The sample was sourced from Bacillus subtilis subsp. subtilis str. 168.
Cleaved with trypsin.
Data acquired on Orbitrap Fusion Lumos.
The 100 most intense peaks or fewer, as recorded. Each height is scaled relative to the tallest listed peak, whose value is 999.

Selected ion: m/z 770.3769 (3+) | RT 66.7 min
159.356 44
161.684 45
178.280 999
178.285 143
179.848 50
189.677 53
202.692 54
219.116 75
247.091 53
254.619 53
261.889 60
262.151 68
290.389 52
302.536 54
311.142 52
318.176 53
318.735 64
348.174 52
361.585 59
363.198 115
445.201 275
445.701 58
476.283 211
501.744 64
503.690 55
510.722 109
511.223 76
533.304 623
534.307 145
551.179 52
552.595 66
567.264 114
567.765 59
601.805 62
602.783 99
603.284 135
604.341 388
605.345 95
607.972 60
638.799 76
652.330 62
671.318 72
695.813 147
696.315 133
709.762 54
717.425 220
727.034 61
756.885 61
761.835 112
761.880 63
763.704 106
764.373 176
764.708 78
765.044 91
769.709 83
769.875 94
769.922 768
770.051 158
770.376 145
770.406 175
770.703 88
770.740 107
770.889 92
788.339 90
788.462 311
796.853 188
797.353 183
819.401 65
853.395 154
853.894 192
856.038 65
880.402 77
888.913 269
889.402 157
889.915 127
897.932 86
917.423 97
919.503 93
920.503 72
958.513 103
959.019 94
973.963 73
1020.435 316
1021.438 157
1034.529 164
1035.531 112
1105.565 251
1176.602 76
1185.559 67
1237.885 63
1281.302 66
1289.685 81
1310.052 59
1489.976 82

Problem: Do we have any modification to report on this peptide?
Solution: Yes, this peptide carries oxidation on M4.

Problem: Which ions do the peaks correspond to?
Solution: 262.151 = y2+ | 363.198 = y3+ | 445.201 = b9++ | 445.701 = b9++ iso1 | 476.283 = y4+ | 510.722 = b10++ | 511.223 = b10++ iso1 | 533.304 = y5+ | 534.307 = y5+ iso1 | 567.264 = b11++ | 567.765 = b11++ iso1 | 602.783 = b12++ | 603.284 = b12++ iso1 | 604.341 = y6+ | 605.345 = y6+ iso1 | 695.813 = b14++ | 696.315 = b14++ iso1 | 717.425 = y7+ | 764.373 = p-H2O+++ | 764.708 = p-H2O+++ iso1 | 765.044 = p-H2O+++ iso2 | 770.376 = p+++ | 788.339 = b16-NH3++ | 788.462 = y8+ | 796.853 = b16++ | 797.353 = b16++ iso1 | 853.395 = b17++ | 853.894 = b17++ iso1 | 880.402 = b18-NH3++ | 888.913 = b18++ | 889.402 = b9+ | 917.423 = b19++ | 919.503 = y9+ | 920.503 = y9+ iso1 | 973.963 = b20++ | 1020.435 = b10+ | 1021.438 = b10+ iso1 | 1034.529 = y10+ | 1035.531 = y10+ iso1 | 1105.565 = y11+ | 1176.602 = y12+ | 1289.685 = y13+

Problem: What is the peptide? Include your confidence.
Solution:
1) RNAM[+15.9949]GASNAMIAADMALAGITSR | almost certain, 99%

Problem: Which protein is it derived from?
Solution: Probable L-serine dehydratase, alpha chain (sdaAA, O34607), residues 222 to 244.

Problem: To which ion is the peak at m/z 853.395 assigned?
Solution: m/z 853.395 represents b17++, namely the first 17 residues (RNAMGASNAMIAADMAL), charge 2+.

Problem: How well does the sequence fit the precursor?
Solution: Taking 770.3768 as the calculated m/z, the error equals +0.1 ppm.